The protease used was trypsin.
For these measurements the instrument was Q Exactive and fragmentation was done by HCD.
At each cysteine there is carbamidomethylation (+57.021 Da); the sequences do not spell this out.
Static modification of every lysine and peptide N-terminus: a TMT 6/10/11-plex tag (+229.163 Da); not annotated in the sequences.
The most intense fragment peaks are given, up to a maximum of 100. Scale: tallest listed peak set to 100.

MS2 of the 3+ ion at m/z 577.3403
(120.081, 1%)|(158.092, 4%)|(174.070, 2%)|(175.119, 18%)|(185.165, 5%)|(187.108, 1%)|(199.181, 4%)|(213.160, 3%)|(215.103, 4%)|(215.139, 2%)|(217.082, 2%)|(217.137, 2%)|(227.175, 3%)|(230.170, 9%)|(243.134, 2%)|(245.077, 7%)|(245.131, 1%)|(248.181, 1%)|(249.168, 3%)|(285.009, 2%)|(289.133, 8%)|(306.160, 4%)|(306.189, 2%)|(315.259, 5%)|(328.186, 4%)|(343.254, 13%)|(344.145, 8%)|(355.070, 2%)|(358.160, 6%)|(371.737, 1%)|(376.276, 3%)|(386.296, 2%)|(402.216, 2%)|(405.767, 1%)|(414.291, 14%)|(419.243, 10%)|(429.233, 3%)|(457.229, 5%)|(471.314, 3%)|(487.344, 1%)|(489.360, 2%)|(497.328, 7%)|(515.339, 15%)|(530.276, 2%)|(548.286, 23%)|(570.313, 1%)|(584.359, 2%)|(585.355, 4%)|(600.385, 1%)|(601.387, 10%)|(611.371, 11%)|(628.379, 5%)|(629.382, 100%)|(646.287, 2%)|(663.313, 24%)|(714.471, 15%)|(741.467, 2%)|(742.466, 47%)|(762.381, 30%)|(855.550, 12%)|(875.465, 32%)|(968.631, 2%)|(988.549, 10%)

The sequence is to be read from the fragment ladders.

In neutral form, the 3+ precursor at m/z 577.3403 has a mass of 1728.999 Da.

y ions, from the C-terminus, starting at water plus a proton (19.018):
y1 175.119: +156.101 = R
y2 306.160: +131.041 = M
y3 419.243: +113.083 = L/I
y4 548.286: +129.043 = E
y5 663.313: +115.027 = D
y6 762.381: +99.068 = V
y7 875.465: +113.084 = L/I
y8 988.549: +113.084 = L/I
Spacing between the final y ion and MH+: 741.46 = residues left unassigned

b series (read from the N-terminus; start 1.007, a proton):
b1 343.254: +342.247 = L/I with the terminal +229.16
b2 414.291: +71.037 = A
b3 515.339: +101.048 = T
b4 629.382: +114.043 = N
b5 742.466: +113.084 = L/I
b6 855.550: +113.084 = L/I
b7 968.631: +113.081 = L/I

The peptide comes out as IATNILLVDEIMR, calculated mass 1729.001 Da. Caveat: nothing in these steps tells L from I.

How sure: 99%
Assignments: 158.092: y1-NH3+ | 175.119: y1+ | 185.165: int LV-CO | 187.108: int VD-CO | 199.181: int IL-CO | 213.160: int LV | 215.103: int VD | 215.139: int EI-CO | 217.082: int DE-CO | 217.137: int IM-CO | 227.175: int IL | 230.170: tag ion | 243.134: int EI | 245.077: int DE | 245.131: int IM | 289.133: y2-NH3+ | 306.160: y2+ | 315.259: a1+ | 328.186: int LVD | 343.254: b1+ | 344.145: int VDE | 358.160: int DEI | 386.296: a2+ | 402.216: y3-NH3+ | 414.291: b2+ | 419.243: y3+ | 429.233: y7-H2O++ | 457.229: int LVDE | 487.344: a3+ | 497.328: b3-H2O+ | 515.339: b3+ | 530.276: y4-H2O+ | 548.286: y4+ | 601.387: a4+ | 611.371: b4-H2O+ | 629.382: b4+ | 646.287: y5-NH3+ | 663.313: y5+ | 714.471: a5+ | 742.466: b5+ | 762.381: y6+ | 855.550: b6+ | 875.465: y7+ | 968.631: b7+ | 988.549: y8+